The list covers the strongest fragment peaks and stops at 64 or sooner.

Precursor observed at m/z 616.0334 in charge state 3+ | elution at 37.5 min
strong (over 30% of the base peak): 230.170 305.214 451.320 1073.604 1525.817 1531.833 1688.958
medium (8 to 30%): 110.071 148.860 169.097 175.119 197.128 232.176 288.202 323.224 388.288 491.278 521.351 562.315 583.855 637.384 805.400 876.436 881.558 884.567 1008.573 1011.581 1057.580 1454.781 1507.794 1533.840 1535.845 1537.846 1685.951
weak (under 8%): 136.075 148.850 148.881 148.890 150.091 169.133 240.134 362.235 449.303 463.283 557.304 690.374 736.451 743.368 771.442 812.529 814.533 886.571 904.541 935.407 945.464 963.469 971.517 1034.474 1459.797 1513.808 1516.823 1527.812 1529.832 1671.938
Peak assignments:
451.32: y1+ +K(tmtpro)
521.35: y4++ +ASK(tmtpro)
362.24: b1+ +(tmtpro)-G
491.28: b2+ +E
562.32: b3+ +A
690.37: b4+ +Q
805.40: b5+ +D
876.44: b6+ +A
963.47: b7+ +S
945.46: b7-H2O+
463.28: a2+
305.21: whole tag
Best match: (tmtpro)-GEAQDASK(tmtpro)K(tmtpro)
Probability correct: 99%
Precursor error: +0.3 ppm
Explained intensity: 22%
Cleavages seen: 8 of 8
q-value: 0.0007
Protein match: Splicing factor 45 (Rbm17, Q8JZX4)
Organism: Mus musculus
Measured neutral mass: 1845.078 Da

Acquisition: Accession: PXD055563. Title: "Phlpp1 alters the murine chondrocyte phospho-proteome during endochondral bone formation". The sample under study is from Mus musculus. Sample conditions: material: chondrocytes; extract: total protein (unenriched); fraction: 04. Proteins were proteolysed with trypsin. Spectrometer: Orbitrap Fusion Lumos.